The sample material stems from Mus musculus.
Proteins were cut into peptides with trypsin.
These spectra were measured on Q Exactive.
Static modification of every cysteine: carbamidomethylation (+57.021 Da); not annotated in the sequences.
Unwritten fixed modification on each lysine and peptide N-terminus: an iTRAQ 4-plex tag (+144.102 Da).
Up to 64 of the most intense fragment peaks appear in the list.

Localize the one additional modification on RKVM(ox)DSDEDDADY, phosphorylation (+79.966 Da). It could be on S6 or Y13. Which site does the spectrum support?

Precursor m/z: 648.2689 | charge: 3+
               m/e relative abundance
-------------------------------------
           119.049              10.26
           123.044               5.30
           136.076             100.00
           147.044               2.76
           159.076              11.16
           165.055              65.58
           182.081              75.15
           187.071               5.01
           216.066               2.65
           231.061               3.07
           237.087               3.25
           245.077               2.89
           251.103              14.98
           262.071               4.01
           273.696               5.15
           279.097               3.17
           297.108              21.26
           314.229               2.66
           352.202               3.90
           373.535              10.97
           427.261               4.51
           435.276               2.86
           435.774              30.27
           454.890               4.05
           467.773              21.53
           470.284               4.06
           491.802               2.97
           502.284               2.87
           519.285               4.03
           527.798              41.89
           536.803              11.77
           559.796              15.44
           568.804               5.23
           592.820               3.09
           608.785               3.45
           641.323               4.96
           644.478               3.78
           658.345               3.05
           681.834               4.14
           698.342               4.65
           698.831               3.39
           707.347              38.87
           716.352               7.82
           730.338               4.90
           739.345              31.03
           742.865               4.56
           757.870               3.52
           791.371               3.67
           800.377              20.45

The site of modification is S6; the peptide is RKVM(ox)DS(ph)DEDDADY. The modification must be on S6, not on Y13, to fit y1 at 182.081, y2 at 297.108 and b7 2+ at 608.785.

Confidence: confident, 99%
What each peak is:
136.076	immonium Y
182.081	y1
739.345	b10-H3PO4 2+
467.773	b5 2+
297.108	y2
559.796	b7-H3PO4 2+
159.076	internal-DA-CO
187.071	internal-DA
681.834	b9-H3PO4 2+
644.478	a3
608.785	b7 2+
279.097	y2-H2O
231.061	internal-DD
245.077	internal-DE
502.284	b6-H3PO4 2+